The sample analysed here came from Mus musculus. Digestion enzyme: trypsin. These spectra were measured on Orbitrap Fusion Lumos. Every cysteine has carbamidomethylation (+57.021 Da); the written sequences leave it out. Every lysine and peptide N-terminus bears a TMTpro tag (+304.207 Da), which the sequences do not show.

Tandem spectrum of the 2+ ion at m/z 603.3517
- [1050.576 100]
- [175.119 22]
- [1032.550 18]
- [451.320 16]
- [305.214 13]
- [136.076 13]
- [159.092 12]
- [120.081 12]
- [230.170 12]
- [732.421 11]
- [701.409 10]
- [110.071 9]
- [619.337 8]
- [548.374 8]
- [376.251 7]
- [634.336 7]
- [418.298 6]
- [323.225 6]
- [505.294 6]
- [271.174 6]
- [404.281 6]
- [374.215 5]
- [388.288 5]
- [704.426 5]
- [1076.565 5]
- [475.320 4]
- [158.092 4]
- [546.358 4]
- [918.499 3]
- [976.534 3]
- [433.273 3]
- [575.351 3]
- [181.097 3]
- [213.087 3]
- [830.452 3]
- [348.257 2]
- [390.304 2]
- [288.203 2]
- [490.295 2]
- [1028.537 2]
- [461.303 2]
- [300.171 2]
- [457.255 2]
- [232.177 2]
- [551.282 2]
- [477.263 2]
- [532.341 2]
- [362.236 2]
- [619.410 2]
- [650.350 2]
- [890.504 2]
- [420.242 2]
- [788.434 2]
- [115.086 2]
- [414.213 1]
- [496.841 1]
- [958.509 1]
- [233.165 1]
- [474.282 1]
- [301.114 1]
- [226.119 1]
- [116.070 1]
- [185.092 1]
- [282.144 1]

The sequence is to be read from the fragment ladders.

In neutral form, the 2+ precursor at m/z 603.3517 has a mass of 1204.689 Da.

y-ion series, C-terminus onward, starting at 19.018 (water plus a proton):
y1 175.119: +156.101 = R
y2 288.203: +113.084 = L/I
y3 474.282: +186.079 = W
y(n) 701.409: +227.127 = a gap (could be A + R, or L/I + N, or Q + V, in either order)
y(n) 830.452: +129.043 = E
Step from the last y ion to MH+: 375.24 = A with the terminal +304.21

In the b series, reading runs from the N-terminus and begins at a proton (1.007):
b1 376.251: +375.244 = A with the terminal +304.21
b2 505.294: +129.043 = E
b(n) 619.337: +114.043 = a mass that would fit N, or G + G
b(n) 732.421: +113.084 = L/I
b(n) 918.499: +186.078 = W
From the end of the b ladder to the whole peptide (MH+, less water): 269.19 = a gap (could be L/I + R, in either order)

Reading, N- to C-terminus: AE{114.043}LWLR (unresolved stretches are given as masses). Any L could be I.

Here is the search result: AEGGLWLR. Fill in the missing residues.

GG accounts for the 114.043 gap (calc. 114.043).
Peptide mass: 1204.689 Da (calculated).

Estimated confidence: 0.99
Marked peaks: 175.12: y1, 305.21: intact tag, 159.09: Imm-W, 732.42: b5, 701.41: y6, 619.34: b4, 376.25: b1, 505.29: b2, 271.17: y2-NH3, 704.43: a5, 158.09: y1-NH3, 918.50: b6, 830.45: y7, 348.26: a1, 288.20: y2, 457.26: y3-NH3, 890.50: a6, 414.21: int. GGLW, 474.28: y3